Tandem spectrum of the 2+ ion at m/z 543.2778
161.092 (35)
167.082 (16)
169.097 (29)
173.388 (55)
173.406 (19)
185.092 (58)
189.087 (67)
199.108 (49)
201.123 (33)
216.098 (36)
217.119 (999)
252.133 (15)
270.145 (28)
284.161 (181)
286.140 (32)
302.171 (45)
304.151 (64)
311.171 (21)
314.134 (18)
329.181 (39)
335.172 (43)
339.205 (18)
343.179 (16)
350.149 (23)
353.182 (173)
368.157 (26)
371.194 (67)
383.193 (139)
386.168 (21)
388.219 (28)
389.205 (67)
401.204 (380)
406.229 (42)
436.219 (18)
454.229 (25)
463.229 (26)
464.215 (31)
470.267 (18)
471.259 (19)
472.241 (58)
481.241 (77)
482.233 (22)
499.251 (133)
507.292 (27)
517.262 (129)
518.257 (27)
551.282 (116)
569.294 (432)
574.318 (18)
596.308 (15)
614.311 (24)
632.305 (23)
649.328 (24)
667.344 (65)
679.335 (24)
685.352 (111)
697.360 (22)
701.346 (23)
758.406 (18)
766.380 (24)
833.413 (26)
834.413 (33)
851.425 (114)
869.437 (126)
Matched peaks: [(217.12, "y2"), (304.15, "y3"), (401.20, "y4"), (472.24, "y5"), (569.29, "y6"), (189.09, "b2"), (302.17, "b3"), (389.21, "b4"), (517.26, "b5"), (614.31, "b6"), (685.35, "b7"), (869.44, "b9"), (199.11, "y2-H2O"), (286.14, "y3-H2O"), (383.19, "y4-H2O"), (454.23, "y5-H2O"), (551.28, "y6-H2O"), (679.34, "y7-H2O"), (766.38, "y8-H2O"), (284.16, "b3-H2O"), (371.19, "b4-H2O"), (499.25, "b5-H2O"), (596.31, "b6-H2O"), (667.34, "b7-H2O"), (851.43, "b9-H2O"), (161.09, "a2"), (167.08, "internal PS-H2O"), (169.10, "internal PA"), (185.09, "internal PS"), (201.12, "internal SL"), (216.10, "internal SQ"), (311.17, "internal LSQ-H2O"), (329.18, "internal LSQ"), (353.18, "internal PAPS")]
Call: TSLSQPAPSPT (confidence 0.99)
Mods: none | Molecular formula: C46H76N12O18 | Precursor mass error: +0.9 ppm | Intensity explained: 83% | Cleavages seen: 8 of 10 | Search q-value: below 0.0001

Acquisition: The sample under study is from Ferrimicrobium acidiphilum DSM 19497. Cleaved with trypsin. Fragmentation was carried out by HCD, with Orbitrap Fusion as the instrument.